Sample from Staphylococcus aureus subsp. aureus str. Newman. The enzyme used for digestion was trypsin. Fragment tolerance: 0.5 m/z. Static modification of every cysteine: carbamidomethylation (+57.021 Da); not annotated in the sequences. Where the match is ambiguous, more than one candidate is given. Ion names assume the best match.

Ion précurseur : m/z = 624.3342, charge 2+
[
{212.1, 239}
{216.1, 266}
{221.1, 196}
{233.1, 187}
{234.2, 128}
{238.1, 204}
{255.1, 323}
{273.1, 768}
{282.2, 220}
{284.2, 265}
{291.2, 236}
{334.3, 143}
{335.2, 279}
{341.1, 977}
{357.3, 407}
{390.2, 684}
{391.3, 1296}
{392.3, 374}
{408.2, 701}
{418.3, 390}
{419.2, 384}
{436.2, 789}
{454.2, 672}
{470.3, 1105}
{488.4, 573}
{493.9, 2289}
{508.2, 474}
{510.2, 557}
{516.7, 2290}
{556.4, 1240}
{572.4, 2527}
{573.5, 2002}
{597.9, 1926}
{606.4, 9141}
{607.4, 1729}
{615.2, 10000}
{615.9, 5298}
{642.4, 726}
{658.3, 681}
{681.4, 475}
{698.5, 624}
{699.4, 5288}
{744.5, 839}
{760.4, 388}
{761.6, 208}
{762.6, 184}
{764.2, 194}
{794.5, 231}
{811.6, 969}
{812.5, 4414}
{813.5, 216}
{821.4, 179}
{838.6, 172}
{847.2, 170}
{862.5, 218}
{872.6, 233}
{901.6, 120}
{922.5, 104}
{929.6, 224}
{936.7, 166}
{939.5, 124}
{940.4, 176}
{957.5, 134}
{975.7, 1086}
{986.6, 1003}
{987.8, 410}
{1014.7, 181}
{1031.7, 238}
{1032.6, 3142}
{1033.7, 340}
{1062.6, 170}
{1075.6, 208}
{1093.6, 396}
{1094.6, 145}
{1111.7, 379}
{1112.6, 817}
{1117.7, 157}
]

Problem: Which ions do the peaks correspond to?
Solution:
  291.2 y2
  392.3 y3
  642.4 y5
  699.4 y6
  812.5 y7
  975.7 y8
  488.4 y8²⁺
  1032.6 y9
  516.7 y9²⁺
  216.1 b2
  273.1 b3
  436.2 b4
  606.4 b6
  1093.6 b10
  681.4 y6-H2O
  341.1 y6-H2O²⁺
  794.5 y7-H2O
  255.1 b3-H2O
  418.3 b4-H2O
  939.5 b9-H2O
  1075.6 b10-H2O
  408.2 a4
  615.2 parent-H2O²⁺
  607.4 b6 isotope
  813.5 y7 isotope
  1033.7 y9 isotope
  1094.6 b10 isotope

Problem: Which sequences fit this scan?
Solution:
1) TNGYIGSYTK[Label:13C(6)15N(2)]K[Label:13C(6)15N(2)] 0.99

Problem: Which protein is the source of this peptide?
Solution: Uncharacterized protein SAV1921 (SAV1921, Q99SW6), residues 2 to 12.

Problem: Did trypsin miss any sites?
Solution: Count: 0.